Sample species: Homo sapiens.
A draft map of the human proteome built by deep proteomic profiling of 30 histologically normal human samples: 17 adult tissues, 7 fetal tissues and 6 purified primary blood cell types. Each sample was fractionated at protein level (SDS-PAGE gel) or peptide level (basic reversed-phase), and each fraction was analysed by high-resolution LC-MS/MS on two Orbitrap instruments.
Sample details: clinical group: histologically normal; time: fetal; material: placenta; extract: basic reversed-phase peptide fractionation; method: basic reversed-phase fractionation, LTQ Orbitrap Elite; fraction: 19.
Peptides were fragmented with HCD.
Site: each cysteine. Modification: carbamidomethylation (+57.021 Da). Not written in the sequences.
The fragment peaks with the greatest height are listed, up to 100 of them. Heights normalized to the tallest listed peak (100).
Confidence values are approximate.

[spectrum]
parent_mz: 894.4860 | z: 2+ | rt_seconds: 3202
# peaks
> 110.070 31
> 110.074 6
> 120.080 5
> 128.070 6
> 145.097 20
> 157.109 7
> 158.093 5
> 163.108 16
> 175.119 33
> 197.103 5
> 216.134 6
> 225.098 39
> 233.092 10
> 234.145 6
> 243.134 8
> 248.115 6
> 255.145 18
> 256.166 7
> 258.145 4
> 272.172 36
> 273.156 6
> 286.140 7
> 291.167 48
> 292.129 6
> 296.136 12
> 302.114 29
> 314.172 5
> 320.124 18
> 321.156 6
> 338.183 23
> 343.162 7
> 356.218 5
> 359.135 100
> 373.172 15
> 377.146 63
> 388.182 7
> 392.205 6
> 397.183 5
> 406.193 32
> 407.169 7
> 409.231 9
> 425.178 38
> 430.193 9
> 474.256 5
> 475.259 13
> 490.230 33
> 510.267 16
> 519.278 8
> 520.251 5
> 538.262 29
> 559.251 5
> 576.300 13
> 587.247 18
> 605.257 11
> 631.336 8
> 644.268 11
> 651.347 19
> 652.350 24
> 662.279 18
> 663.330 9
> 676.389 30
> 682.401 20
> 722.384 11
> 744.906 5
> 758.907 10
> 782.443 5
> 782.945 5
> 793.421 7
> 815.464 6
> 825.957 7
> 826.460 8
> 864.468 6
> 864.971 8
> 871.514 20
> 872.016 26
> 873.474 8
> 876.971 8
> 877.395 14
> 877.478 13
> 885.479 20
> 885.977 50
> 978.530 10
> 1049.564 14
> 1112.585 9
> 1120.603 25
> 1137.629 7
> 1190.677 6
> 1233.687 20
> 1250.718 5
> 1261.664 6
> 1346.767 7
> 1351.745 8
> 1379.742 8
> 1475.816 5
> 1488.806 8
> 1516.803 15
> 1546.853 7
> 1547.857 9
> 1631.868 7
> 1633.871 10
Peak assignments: y1 +R = 175.119, y2 +P = 272.172, y3 +H = 409.231, y6 +PAV = 676.389, y10 = 1137.629, y11 +L = 1250.718, y12++ +I = 682.401, y14++ +AE = 782.443, y15++ +S = 825.957, b2 +HS = 225.098, b3 +A = 296.136, b4 +E = 425.178, b5 +I = 538.262, b6 +L = 651.347, b7 +A = 722.384, b8 +A = 793.421, b10 +YR = 1112.585, b13 +PAV = 1379.742, b14 +H = 1516.803, b14++ = 758.907, y1-H2O = 157.109, y1-NH3 = 158.093, y2-NH3 = 255.145, y3-NH3 = 392.205, y7-NH3 = 815.464, y8-NH3 = 978.530, y9-NH3 = 1049.564, y10-NH3 = 1120.603, y11-NH3 = 1233.687, y12-NH3 = 1346.767, y13-NH3 = 1475.816, y14-NH3 = 1546.853, y15-NH3 = 1633.871, b4-H2O = 407.169, b5-H2O = 520.251, a2 = 197.103, a4 = 397.183, a5 = 510.267, a13 = 1351.745, a14 = 1488.806, precursor-H2O++ = 885.479, precursor-NH3++ = 885.977, int EI = 243.134, int LAA = 256.166, int AEI = 314.172, int EIL = 356.218, Imm-H = 110.070, y14++ 13C = 782.945, y15++ 13C = 826.460, y14-NH3 13C = 1547.857
Best match: HSAEILAAYRPAVHPR, 99%
Precursor error: -0.9 ppm
Intensity explained: 47%
Backbone bonds with an ion: 12 of 15
Protein: Chloride intracellular channel protein 3 (CLIC3, O95833)
Location: 221-236
Organism: Homo sapiens
Precursor neutral mass: 1786.957 Da